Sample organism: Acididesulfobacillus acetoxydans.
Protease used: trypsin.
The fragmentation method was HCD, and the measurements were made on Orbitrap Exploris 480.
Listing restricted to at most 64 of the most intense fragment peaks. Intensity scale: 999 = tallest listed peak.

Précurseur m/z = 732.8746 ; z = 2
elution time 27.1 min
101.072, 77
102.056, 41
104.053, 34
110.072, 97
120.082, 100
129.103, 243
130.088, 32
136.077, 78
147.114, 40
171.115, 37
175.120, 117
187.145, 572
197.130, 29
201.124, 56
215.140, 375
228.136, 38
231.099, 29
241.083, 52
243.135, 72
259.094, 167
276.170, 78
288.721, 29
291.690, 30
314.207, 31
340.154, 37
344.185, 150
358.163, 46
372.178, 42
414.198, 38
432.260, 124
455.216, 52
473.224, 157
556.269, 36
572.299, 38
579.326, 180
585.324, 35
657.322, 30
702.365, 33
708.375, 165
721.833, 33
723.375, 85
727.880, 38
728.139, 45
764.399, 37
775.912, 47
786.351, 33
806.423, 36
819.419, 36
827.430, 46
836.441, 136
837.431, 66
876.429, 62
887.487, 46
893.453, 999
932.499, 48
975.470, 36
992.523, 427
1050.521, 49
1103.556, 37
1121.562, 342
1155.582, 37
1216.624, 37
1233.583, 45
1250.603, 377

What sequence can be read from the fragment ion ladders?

The precursor sits at m/z 732.8746 with charge 2+, so the neutral mass is 1463.735 Da.

y ladder, starting at 19.018 for water plus a proton, read from the C-terminus:
y1 175.120: +156.102 = R
y2 276.170: +101.050 = T
y? 432.260: +156.090 = perhaps R, or G + V (order unknown)
y? 579.326: +147.066 = F
y? 708.375: +129.049 = E
y? 836.441: +128.066 = Q
y? 893.453: +57.012 = G
y? 992.523: +99.070 = V
y? 1121.562: +129.039 = E
y? 1250.603: +129.041 = E
From the last y ion to the whole peptide (MH+): 214.14 = perhaps L/I + T (order unknown)

b ions read from the N-terminal end; the starting point is a proton (1.007):
b2 215.140: +214.133 = perhaps L/I + T (order unknown)
b3 344.185: +129.045 = E
b4 473.224: +129.039 = E
b5 572.299: +99.075 = V

Combined: (214.133 Da)EEVGQEF(156.090 Da)TR. These steps give only the mass of each gap.

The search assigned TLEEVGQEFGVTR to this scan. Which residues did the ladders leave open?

The gap of 214.133 is TL, calculated 214.132.
The gap of 156.090 is GV, calculated 156.090.
Peptide mass: 1463.726 Da (calculated).

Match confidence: 99%
Labelled peaks:
mz,ion
101.072,immonium Q
102.056,immonium E
120.082,immonium F
175.120,y1
187.145,a2
197.130,b2-18
201.124,internal VT
215.140,b2
231.099,internal EE-28
241.083,internal EE-18
243.135,internal LE
259.094,internal EE
276.170,y2
340.154,internal EEV-18
344.185,b3
358.163,internal EEV
372.178,internal LEE
414.198,internal EVGQ
432.260,y4
455.216,b4-18
473.224,b4
572.299,b5
579.326,y5
708.375,y6
819.419,y7-17
836.441,y7
876.429,y8-17
893.453,y8
992.523,y9
1103.556,y10-18
1121.562,y10
1233.583,y11-17
1250.603,y11